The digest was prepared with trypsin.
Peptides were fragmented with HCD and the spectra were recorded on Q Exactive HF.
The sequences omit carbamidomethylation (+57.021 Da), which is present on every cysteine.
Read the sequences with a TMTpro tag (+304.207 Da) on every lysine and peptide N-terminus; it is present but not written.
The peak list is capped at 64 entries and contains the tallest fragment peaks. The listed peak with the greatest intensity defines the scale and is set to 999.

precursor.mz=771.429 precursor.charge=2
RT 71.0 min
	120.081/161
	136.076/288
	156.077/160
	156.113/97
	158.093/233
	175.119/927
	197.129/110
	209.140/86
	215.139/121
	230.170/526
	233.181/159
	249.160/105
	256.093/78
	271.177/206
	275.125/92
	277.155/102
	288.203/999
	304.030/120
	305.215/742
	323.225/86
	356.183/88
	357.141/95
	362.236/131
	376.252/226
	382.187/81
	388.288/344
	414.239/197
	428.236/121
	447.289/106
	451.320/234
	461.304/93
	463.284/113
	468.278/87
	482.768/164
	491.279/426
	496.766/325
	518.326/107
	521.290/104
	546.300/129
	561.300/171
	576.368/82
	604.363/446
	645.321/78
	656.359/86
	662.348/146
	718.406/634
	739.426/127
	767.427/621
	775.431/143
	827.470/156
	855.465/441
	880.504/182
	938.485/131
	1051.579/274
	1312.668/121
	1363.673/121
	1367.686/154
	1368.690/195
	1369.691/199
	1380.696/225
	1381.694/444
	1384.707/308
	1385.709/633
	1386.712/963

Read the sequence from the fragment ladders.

The uncharged mass of the precursor at m/z 771.429 (2+) is 1540.843 Da.

Starting from water plus a proton (19.018), the y series reads from the C-terminus:
y1 175.119: +156.101 = R
y2 288.203: +113.084 = L/I
y(n) 561.300: +273.097 = perhaps C(+57.02) + L/I, or S + W (order unknown)
y(n) 662.348: +101.048 = T
y(n) 775.431: +113.083 = L/I
y(n) 1051.579: +276.148 = perhaps L/I + Y (order unknown)
Last y ion to whole peptide (MH+): 490.27 = perhaps W, or A + D, or E + G, after taking off the terminal +304.21 (order unknown)

b series, reading in from the N-terminus, initial value a proton (1.007):
b1 362.236: +361.229 = G with the terminal +304.21
b2 491.279: +129.043 = E
b3 604.363: +113.084 = L/I
b4 767.427: +163.064 = Y
b5 880.504: +113.077 = L/I

Putting the steps together: GELYLT(273.097 Da)LR. This is not a full sequence. Leu and Ile weigh the same, so both are written L.

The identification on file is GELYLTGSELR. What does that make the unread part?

273.097 = GSE (calculated 273.096)
The peptide's calculated mass is 1540.842 Da.

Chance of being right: 99%
Peak assignments: 136.08 -> imm Y | 158.09 -> y1-NH3 | 175.12 -> y1 | 271.18 -> y2-NH3 | 288.20 -> y2 | 305.22 -> tag ion | 362.24 -> b1 | 463.28 -> a2 | 491.28 -> b2 | 561.30 -> y5 | 576.37 -> a3 | 604.36 -> b3 | 645.32 -> y6-NH3 | 662.35 -> y6 | 767.43 -> b4 | 775.43 -> y7 | 880.50 -> b5 | 1051.58 -> y9